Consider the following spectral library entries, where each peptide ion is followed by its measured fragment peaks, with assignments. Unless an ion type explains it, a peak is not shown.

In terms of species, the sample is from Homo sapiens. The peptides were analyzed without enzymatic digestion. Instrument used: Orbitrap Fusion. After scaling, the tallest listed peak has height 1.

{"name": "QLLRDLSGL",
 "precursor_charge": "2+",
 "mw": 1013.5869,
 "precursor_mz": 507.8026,
 "mz": [84.044, 86.096, 101.071, 132.101, 171.113, 189.123, 224.139, 242.150, 276.155, 405.233, 494.310, 608.353, 609.336, 626.363, 660.367, 711.451, 721.438, 722.420, 739.448, 773.452, 808.469, 809.451, 826.477, 865.490, 866.474, 883.501, 886.535, 1014.595],
 "intensity": [0.02, 0.27, 0.02, 0.11, 0.01, 0.12, 0.02, 0.02, 0.04, 0.02, 0.02, 0.07, 0.14, 0.02, 0.07, 0.01, 0.03, 0.12, 0.04, 0.21, 0.02, 0.14, 0.07, 0.03, 0.16, 0.10, 0.03, 1.00],
 "label": ["imm. Q-NH3", "imm. L/I", "a1", "y1", "y2-H2O", "y2", "b2-H2O", "b2", "y3", "b7-NH3++", "b4-NH3", "b5-H2O", "b5-NH3", "b5", "y6", "a6", "b6-H2O", "b6-NH3", "b6", "y7", "b7-H2O", "b7-NH3", "b7", "b8-H2O", "b8-NH3", "b8", "y8", "prec"]}
Certainty: 99%

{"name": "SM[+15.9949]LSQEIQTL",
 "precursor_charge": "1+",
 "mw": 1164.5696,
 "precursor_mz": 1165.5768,
 "mz": [171.076, 212.103, 216.098, 230.113, 235.074, 240.098, 242.149, 258.108, 261.126, 284.160, 343.197, 345.140, 348.158, 371.193, 435.191, 458.224, 499.251, 545.241, 546.224, 563.249, 603.334, 628.293, 674.282, 675.262, 692.292, 713.379, 741.375, 777.383, 787.365, 805.377, 933.434, 1016.470, 1034.482, 1101.582, 1147.565],
 "intensity": [0.11, 0.08, 0.25, 0.09, 0.75, 0.09, 0.09, 0.18, 0.07, 0.15, 0.07, 0.27, 0.42, 0.17, 0.20, 0.34, 0.10, 0.16, 0.08, 0.18, 0.08, 0.21, 0.37, 0.08, 0.89, 0.13, 0.15, 0.16, 0.29, 1.00, 0.69, 0.21, 1.00, 0.16, 0.77],
 "label": ["b2-CH4SO", "int QT-H2O", "int SQ", "int QT", "b2", "int QE-H2O", "int IQ", "int QE", "int M[+15.9949]L", "b3-CH4SO", "y3-H2O", "int SQE", "b3", "b4-CH4SO", "b4", "int LSQE", "b5-CH4SO", "b5-H2O", "b5-NH3", "b5", "y5", "b6-CH4SO", "b6-H2O", "b6-NH3", "b6", "y6-H2O", "b7-CH4SO", "a7", "b7-H2O", "b7", "b8", "b9-H2O", "b9", "prec-CH4SO", "prec-H2O"]}
Certainty: 99%

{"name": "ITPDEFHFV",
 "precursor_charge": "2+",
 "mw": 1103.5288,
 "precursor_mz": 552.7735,
 "mz": [84.045, 86.097, 110.072, 120.082, 187.146, 213.090, 215.141, 257.143, 265.158, 285.138, 342.134, 402.219, 414.183, 489.204, 529.212, 626.265, 678.334, 773.335, 793.361, 890.416, 991.461, 1104.552],
 "intensity": [0.02, 0.15, 0.06, 0.05, 0.09, 0.02, 0.12, 0.02, 0.01, 0.04, 0.02, 0.03, 0.01, 0.02, 0.02, 0.09, 0.02, 0.08, 0.05, 1.00, 0.05, 0.27],
 "label": ["imm. E-H2O", "imm. L/I", "imm. H", "imm. F", "a2", "int PD", "b2", "int FH-CO", "y2", "int FH", "int PDE", "y3", "int EFH", "int PDEF", "int DEFH", "int PDEFH", "y5", "int PDEFHF", "y6", "y7", "y8", "prec"]}
Certainty: 99%